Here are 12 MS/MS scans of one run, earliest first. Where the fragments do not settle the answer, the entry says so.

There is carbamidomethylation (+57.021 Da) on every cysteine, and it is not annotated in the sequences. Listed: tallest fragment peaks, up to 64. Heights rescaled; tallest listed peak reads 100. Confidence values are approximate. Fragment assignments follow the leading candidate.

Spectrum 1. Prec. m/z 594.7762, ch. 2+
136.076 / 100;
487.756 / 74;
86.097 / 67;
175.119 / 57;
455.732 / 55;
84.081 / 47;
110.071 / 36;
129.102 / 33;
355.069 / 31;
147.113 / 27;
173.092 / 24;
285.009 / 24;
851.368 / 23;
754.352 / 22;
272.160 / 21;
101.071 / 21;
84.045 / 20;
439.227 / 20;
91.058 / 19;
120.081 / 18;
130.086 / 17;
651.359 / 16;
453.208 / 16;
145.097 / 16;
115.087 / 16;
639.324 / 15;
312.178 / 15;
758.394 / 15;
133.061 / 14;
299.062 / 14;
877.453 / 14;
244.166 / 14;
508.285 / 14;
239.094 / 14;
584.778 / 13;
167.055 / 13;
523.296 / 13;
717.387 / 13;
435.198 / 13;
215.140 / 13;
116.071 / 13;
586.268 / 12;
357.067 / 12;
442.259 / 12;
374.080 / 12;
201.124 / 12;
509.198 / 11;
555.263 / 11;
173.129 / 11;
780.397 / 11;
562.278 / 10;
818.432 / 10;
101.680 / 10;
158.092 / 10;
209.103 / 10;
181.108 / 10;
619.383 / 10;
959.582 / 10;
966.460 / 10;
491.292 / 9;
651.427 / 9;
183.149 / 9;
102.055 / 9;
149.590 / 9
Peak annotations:
ion	m/z
y1 +R	175.12
y4 +VAY	508.29
y5 +M	639.32
y6 +D	754.35
y7^2+ +R	455.73
b3 +YDR	435.20
b7	851.37
y1-NH3	158.09
immonium Y	136.08
Likeliest peptide: YDRDMVAYR
Reliability: 0.99
Backbone bonds with an ion: 6 of 8

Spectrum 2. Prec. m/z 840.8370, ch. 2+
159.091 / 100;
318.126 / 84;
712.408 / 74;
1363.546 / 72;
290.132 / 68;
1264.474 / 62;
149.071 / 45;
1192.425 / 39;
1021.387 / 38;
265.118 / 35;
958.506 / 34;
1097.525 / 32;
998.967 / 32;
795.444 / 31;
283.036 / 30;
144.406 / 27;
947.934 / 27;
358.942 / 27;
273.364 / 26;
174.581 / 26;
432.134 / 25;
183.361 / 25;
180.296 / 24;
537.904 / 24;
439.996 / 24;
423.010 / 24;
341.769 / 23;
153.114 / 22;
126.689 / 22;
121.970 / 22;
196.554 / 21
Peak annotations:
ion	m/z
y8	1021.39
y11 +GGE	1264.47
y12 +V	1363.55
b2 +WM	318.13
a2	290.13
immonium W	159.09
Likeliest peptide: WMVGGEDENEEEEK
Reliability: 0.60

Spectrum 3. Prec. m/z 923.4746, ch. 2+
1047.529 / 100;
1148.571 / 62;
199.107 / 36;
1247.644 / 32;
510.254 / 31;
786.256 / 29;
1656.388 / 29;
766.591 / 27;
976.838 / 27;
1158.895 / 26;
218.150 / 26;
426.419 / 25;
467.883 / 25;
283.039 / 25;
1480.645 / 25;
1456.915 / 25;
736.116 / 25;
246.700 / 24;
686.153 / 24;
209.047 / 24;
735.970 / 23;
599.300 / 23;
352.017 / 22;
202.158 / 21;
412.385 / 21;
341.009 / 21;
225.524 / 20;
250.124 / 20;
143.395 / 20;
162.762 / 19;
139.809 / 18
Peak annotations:
ion	m/z
y10	1047.53
y11 +T	1148.57
y12 +V	1247.64
b2 +TP	199.11
b6	599.30
b5-H2O	510.25
Likeliest peptide: TPISEAVTPTQDVASTTK
Reliability: 0.60

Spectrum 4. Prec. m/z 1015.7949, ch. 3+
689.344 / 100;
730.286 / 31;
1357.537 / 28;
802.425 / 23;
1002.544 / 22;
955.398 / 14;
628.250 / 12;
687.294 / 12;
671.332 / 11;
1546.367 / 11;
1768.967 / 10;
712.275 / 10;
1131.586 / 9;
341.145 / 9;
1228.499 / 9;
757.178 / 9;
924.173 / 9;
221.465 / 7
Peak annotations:
ion	m/z
y7	689.34
y8 +L	802.43
y10 +SL	1002.54
y11 +E	1131.59
b7	730.29
b9 +PQ	955.40
b12 +DSA	1228.50
b13 +E	1357.54
y7-H2O	671.33
b7-H2O	712.28
int PQD	341.15
Likeliest peptide: TPDESAEPQDSAEPASSSQESLLPATDASK
Reliability: 0.90
Backbone bonds with an ion: 8 of 29

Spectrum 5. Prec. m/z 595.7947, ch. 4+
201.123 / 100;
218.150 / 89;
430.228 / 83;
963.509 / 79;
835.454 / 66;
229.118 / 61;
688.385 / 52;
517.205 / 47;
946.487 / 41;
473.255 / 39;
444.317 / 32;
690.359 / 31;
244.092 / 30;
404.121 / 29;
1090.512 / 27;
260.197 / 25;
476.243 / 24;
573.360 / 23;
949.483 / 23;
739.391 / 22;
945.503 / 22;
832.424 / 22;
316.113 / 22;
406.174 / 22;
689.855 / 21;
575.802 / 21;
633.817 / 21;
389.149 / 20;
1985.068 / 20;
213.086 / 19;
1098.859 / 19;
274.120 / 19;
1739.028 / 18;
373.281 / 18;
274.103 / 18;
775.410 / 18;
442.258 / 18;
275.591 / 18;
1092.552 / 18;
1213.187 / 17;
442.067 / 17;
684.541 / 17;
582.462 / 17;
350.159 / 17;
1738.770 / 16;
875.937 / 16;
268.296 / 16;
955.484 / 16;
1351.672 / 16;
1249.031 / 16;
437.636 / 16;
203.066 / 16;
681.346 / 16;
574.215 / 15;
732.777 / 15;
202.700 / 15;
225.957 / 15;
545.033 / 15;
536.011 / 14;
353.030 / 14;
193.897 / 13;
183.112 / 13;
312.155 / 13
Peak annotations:
ion	m/z
y2 +AK	218.15
y4 +PD	430.23
y10^2+	575.80
y12^2+ +LD	689.86
y13^2+ +V	739.39
y15^2+ +DA	832.42
y16^2+ +S	875.94
b2 +IC	274.12
b3 +D	389.15
b4 +Q	517.21
y2-NH3	201.12
y12-NH3^2+	681.35
int SDA	274.10
int CDQ	404.12
y12^2+ isotope	690.36
Likeliest peptide: ICDQISDAVLDAHLRQDPDAK
Reliability: 0.99
Backbone bonds with an ion: 10 of 20

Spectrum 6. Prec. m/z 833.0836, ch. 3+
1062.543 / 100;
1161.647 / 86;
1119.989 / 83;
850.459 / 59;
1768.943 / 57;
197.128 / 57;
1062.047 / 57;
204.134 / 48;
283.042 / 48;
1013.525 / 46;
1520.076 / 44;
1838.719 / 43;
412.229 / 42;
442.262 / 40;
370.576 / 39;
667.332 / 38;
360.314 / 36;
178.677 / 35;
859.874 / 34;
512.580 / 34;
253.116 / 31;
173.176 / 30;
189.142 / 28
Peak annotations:
ion	m/z
y2 +GK	204.13
y8	850.46
y11 +PTI	1161.65
y20^2+	1013.53
y21^2+ +P	1062.05
y21^2+ isotope	1062.54
Likeliest peptide: YGGPPPESAHSGAQPTIGTEIFVGK
Reliability: 0.60

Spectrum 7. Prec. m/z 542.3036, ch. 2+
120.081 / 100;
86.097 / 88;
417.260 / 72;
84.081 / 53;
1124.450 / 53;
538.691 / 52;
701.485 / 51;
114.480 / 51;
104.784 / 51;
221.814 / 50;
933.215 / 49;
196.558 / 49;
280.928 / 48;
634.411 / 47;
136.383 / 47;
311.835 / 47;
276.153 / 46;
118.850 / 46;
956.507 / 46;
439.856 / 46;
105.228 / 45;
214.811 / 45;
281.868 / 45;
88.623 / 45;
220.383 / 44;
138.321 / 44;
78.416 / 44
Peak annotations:
ion	m/z
y2 +EK	276.15
b3 +RLF	417.26
immonium K-NH3	84.08
immonium L/I	86.10
immonium F	120.08
Likeliest peptide: RLFPFFEK
Reliability: 0.90
Backbone bonds with an ion: 2 of 7

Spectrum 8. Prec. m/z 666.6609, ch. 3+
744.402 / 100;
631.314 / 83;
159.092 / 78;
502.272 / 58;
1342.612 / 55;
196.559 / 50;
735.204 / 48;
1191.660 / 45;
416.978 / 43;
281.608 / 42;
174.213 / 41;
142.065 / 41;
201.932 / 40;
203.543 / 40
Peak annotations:
ion	m/z
y5	502.27
y6 +E	631.31
y7 +L	744.40
immonium W	159.09
Likeliest peptide: SEHAVSSAWEGLLEAGQAR
Reliability: 0.60

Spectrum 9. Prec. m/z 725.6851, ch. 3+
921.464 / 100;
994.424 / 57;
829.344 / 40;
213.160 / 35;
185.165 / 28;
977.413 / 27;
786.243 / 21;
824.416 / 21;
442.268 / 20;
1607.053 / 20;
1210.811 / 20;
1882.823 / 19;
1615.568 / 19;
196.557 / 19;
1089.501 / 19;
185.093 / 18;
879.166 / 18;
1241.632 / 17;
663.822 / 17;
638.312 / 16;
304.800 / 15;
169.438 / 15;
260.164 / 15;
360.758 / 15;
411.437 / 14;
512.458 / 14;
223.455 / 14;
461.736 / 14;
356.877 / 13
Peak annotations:
ion	m/z
y5	638.31
y7 +SV	824.42
y8 +P	921.46
b9	994.42
b8-H2O	829.34
b10-H2O	1089.50
Likeliest peptide: YSGHETATFIFPSVEFSQK
Reliability: 0.60

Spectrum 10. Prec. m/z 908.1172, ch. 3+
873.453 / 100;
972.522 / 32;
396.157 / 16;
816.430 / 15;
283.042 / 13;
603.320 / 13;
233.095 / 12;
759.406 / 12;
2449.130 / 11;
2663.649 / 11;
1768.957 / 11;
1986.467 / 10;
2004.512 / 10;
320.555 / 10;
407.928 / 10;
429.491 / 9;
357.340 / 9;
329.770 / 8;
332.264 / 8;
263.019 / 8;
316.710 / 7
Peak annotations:
ion	m/z
y5	603.32
y7 +GV	759.41
y8 +G	816.43
y9 +G	873.45
y10 +V	972.52
b2 +TM	233.10
b3 +Y	396.16
Likeliest peptide: TMYISGQLGMDPASGQLVGGGVQAQTR
Reliability: 0.90
Backbone bonds with an ion: 7 of 26

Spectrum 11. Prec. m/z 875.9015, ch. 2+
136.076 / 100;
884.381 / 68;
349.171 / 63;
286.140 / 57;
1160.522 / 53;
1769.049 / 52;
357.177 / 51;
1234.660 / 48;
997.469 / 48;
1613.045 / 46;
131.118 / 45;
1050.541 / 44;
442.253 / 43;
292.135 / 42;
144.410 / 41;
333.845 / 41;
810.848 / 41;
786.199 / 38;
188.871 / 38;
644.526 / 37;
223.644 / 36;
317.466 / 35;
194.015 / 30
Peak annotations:
ion	m/z
y3 +SDK	349.17
y7	884.38
y8 +I	997.47
y9 +Y	1160.52
b3 +LQD	357.18
y13-NH3^2+	810.85
immonium Y	136.08
Likeliest peptide: LQDAYYIFQEMSDK
Reliability: 0.90
Backbone bonds with an ion: 5 of 13

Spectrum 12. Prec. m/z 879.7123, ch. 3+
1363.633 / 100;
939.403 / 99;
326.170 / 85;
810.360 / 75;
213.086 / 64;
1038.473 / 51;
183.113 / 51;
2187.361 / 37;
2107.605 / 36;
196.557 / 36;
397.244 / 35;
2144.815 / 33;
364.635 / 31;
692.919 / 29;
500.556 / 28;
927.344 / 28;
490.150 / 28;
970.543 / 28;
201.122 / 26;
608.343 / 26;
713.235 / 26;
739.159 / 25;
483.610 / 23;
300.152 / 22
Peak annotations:
ion	m/z
y7	810.36
y8 +E	939.40
y9 +V	1038.47
y12 +PDL	1363.63
b8-H2O	927.34
int PDL	326.17
Likeliest peptide: EEIAEEEDDDVPDLVENFDEASK
Reliability: 0.60

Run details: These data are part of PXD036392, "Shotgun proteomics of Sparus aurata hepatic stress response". Source organism: Sparus aurata. Recorded for this sample: material: liver; trial: overcrowding; time: 54 days. The protease used was trypsin. Tandem mass spectra were obtained on Q Exactive.